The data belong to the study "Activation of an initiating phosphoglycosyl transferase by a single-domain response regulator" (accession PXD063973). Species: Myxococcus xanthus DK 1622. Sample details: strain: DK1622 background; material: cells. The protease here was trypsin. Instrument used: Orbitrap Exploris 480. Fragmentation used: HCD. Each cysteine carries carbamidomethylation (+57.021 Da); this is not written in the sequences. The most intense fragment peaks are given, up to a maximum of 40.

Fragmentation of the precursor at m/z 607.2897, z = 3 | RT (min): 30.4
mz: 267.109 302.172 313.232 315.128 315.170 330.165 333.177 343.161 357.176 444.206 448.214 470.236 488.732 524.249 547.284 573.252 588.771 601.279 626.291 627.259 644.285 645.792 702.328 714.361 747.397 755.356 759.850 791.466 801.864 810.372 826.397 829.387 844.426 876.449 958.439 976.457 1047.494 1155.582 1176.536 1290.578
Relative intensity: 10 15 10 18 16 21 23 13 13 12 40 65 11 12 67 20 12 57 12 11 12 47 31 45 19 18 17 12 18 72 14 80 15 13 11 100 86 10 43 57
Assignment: SLTDINEAFDLMHEGK, probability 99%
PTMs: none; Calculated monoisotopic mass: 1818.8458 Da; Precursor mass error: +0.8 ppm; Explained intensity: 80%; Backbone bonds with an ion: 12 of 15; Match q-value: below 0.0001; Protein match: S-(hydroxymethyl)glutathione dehydrogenase (MXAN_7094, Q1CWL6); Taxon: Myxococcus xanthus
Labelled peaks: 333.177 [y3], 470.236 [y4], 601.279 [y5], 714.361 [y6], 829.387 [y7], 976.457 [y8], 488.732 [y8^2+], 1047.494 [y9], 524.249 [y9^2+], 1176.536 [y10], 588.771 [y10^2+], 1290.578 [y11], 645.792 [y11^2+], 702.328 [y12^2+], 759.850 [y13^2+], 810.372 [y14^2+], 302.172 [b3], 315.170 [y3-18], 958.439 [y8-18], 801.864 [y14-17^2+], 755.356 [b7-18], 826.397 [b8-18], 267.109 [int(HE)], 315.128 [int(NEA)], 330.165 [int(LTD)], 343.161 [int(DIN)], 357.176 [int(INE)], 444.206 [int(TDIN)]
Probable second peptide in the scan: ATSDLKEVVETVVSEGR/3 at m/z 606.98, with 448.214 [y4], 547.284 [y5], 747.397 [y7], 876.449 [y8]